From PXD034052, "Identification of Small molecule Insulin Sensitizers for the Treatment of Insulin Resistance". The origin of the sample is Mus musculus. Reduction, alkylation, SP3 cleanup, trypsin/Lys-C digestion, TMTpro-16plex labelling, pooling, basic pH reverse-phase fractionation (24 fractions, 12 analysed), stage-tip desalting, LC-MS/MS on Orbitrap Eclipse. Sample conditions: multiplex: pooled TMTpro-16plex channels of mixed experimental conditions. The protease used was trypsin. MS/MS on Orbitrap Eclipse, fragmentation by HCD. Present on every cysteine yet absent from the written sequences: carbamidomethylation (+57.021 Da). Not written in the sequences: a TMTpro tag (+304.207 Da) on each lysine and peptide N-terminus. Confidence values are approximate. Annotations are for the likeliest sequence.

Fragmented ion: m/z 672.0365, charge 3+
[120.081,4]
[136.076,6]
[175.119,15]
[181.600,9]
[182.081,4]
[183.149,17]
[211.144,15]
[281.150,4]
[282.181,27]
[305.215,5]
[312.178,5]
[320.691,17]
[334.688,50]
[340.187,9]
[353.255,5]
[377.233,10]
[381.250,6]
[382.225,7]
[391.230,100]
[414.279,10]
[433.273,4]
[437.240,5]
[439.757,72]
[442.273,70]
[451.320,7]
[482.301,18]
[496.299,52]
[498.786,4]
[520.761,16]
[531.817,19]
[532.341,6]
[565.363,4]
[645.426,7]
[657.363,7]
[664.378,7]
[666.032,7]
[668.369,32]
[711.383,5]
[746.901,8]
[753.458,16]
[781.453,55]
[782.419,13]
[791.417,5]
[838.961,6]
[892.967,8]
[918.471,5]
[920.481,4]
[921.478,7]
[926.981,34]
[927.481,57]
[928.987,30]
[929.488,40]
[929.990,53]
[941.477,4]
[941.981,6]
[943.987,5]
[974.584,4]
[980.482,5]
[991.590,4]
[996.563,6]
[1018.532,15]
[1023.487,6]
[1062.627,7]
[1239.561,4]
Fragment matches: 175.12 [y1], 664.38 [y6], 921.48 [y8], 1018.53 [y9], 791.42 [y14^2+], 433.27 [b1], 532.34 [b2], 645.43 [b3], 996.56 [b6], 1239.56 [y11-NH3], 666.03 [precursor-H2O^3+], 136.08 [imm(Y)], 305.22 [cleaved tag]
Possible identities:
1) QVLLSEPQEAAALYR and a sodium ion in place of a proton (+21.982 Da), position not fixed by the fragments (40%)